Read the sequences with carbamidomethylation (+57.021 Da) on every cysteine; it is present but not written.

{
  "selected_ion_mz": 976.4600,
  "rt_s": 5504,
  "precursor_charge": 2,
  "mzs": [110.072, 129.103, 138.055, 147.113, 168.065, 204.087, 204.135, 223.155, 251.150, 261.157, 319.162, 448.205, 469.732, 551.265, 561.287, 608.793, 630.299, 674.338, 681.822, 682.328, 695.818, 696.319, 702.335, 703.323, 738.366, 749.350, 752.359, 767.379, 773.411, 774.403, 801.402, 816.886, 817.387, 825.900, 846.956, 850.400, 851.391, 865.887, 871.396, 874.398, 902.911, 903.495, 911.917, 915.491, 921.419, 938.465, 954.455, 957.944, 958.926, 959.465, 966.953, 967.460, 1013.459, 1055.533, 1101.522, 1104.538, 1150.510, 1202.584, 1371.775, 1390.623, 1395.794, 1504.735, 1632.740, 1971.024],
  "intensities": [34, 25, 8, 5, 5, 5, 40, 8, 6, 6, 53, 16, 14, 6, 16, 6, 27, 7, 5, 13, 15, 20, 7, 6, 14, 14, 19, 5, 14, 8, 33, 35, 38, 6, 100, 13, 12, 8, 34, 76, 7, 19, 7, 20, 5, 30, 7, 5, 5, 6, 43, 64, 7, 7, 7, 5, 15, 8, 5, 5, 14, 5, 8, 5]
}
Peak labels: 110.072 = immonium H | 129.103 = y(1)-H2O | 147.113 = y(1) | 204.135 = y(2) | 319.162 = y(3) | 448.205 = y(4) | 469.732 = b(8)²⁺ | 551.265 = b(9)²⁺ | 561.287 = y(5) | 630.299 = b(11)²⁺ | 674.338 = a(6) | 695.818 = b(12)²⁺ | 696.319 = b(12)²⁺+i | 702.335 = b(6) | 749.350 = y(7) | 752.359 = b(13)²⁺ | 773.411 = a(7) | 801.402 = b(7) | 816.886 = b(14)²⁺ | 817.387 = b(14)²⁺+i | 850.400 = y(8) | 865.887 = b(15)-NH3²⁺ | 874.398 = b(15)²⁺ | 902.911 = b(16)²⁺ | 921.419 = b(8)-NH3 | 938.465 = b(8) | 966.953 = prec-H2O²⁺ | 967.460 = prec-NH3²⁺ | 1013.459 = y(9) | 1101.522 = b(9) | 1150.510 = y(10) | 1202.584 = b(10) | 1390.623 = b(12) | 1632.740 = b(14)
Rank 1: RGQTCVVHYTGMLEDGK at M+1
Conf.: fairly confident, 90%
Formula: C81H131N25O27S2 | Intensity explained: 67% | Backbone bonds with an ion: 11 of 16 | Organism: Homo sapiens

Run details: Sampled organism(s): Homo sapiens. Conditions of this sample: material: cells; extract: HLA class I bound peptides (immunoprecipitation); fraction: SCX fraction 3. Spectra were acquired by HCD fragmentation.